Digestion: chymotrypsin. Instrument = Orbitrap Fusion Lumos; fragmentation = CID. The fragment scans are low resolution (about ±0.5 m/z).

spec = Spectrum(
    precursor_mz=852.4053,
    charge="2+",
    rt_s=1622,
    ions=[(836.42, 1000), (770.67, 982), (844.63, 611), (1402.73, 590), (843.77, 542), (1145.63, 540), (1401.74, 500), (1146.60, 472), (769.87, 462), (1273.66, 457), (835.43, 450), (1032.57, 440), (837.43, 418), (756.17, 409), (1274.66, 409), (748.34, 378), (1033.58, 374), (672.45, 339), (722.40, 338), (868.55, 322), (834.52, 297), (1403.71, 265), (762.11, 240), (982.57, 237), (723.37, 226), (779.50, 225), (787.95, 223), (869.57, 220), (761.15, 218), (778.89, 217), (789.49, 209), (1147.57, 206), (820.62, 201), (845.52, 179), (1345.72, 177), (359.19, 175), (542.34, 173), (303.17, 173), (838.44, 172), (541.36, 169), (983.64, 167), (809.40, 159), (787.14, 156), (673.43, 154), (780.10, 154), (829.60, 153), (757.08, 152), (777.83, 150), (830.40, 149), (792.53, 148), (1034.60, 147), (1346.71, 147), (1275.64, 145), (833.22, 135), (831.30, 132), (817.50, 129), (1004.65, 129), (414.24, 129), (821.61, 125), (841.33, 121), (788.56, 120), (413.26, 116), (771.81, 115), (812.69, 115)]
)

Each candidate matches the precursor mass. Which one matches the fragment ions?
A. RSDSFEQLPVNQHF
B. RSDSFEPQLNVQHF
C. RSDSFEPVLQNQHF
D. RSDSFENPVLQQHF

Candidate D. The counts of b and y ions that match are 9 for A, 10 for B, 9 for C and 14 for D.

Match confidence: 0.99
Fragment annotation:
ion	m/z
y2	303.17
y5	672.45
y7	868.55
y8	982.57
y11	1345.72
b3	359.19
b6	722.40
b7	836.42
b9	1032.57
b10	1145.63
b11	1273.66
b12	1401.74
y3-H2O	413.26
y3-NH3	414.24
y4-H2O	541.36
y4-NH3	542.34
precursor-H2O 2+	843.77
b7 isotope	837.43
y7 isotope	869.57
y8 isotope	983.64
b10 isotope	1146.60
b11 isotope	1274.66
y11 isotope	1346.71